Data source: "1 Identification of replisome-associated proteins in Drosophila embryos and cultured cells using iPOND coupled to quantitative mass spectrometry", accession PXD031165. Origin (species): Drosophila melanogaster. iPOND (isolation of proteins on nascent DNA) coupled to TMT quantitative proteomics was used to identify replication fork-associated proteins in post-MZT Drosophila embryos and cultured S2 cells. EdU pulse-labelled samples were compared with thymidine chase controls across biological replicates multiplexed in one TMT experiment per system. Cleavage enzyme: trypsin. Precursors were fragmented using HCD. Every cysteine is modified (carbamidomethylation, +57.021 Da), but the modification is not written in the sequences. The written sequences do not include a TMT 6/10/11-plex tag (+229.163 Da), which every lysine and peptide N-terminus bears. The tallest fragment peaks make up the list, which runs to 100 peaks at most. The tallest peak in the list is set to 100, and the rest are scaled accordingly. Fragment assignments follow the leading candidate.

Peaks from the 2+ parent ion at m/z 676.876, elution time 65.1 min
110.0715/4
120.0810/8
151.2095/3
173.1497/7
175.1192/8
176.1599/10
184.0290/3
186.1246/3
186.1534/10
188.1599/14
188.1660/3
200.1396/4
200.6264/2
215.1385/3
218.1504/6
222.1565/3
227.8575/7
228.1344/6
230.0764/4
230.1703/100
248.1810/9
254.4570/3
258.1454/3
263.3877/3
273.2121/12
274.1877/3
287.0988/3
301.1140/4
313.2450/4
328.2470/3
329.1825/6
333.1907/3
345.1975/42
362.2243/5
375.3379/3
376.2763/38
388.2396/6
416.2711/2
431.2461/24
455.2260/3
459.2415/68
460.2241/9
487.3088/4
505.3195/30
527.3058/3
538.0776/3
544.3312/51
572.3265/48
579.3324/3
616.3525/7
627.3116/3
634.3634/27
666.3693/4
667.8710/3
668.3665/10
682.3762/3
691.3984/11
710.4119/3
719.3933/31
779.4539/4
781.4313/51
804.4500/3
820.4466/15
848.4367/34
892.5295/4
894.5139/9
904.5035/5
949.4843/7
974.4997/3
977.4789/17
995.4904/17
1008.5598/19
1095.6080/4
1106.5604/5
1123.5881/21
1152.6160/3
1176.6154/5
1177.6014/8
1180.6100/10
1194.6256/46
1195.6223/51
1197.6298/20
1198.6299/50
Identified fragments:
376.2763: y1 +K
505.3195: y2 +E
634.3634: y3 +E
781.4313: y4 +F
894.5139: y5 +I
1008.5598: y6 +N
345.1975: b1 +D
459.2415: b2 +N
572.3265: b3 +I
719.3933: b4 +F
848.4367: b5 +E
977.4789: b6 +E
487.3088: y2-H2O
616.3525: y3-H2O
431.2461: a2
544.3312: a3
691.3984: a4
820.4466: a5
949.4843: a6
667.8710: prec-H2O++
668.3665: prec-NH3++
200.1396: internal NI-CO
228.1344: internal NI
120.0810: Imm-F
230.1703: tag ion
Hits:
1. DNIFEEK [0.99]
Modified residues: only the fixed ones
Calculated mass: 1351.7389 Da
Cleavages seen: 6 of 6
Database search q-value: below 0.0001
Source protein: MICOS complex subunit MIC10 (Mic10b, Q8SY69)
Position in protein: 5-11
Observed mass: 1351.737 Da